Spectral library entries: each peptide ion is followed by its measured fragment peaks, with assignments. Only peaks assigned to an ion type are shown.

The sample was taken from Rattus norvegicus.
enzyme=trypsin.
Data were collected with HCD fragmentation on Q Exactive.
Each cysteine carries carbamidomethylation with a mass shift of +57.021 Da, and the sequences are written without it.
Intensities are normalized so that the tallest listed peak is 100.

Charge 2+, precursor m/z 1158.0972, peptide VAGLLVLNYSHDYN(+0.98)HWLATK
143.119		21 a2
147.113		21 y1
159.091		39 imm. W
171.113		21 b2
228.134		82 b3
242.151		49 internal AGL
248.161		28 y2
313.223		56 a4
319.198		43 y3
341.219		83 b4
355.233		47 internal AGLL
426.306		35 a5
432.283		42 y4
440.286		31 internal LVLN
454.304		100 b5
553.371		48 b6
618.361		34 y5
755.415		65 y6
1033.513		27 y8
1148.547		20 y9
1372.610		57 y11
1535.693		37 y12
1649.730		74 y13
1697.811		25 b15
1762.790		71 y14
How sure: near certain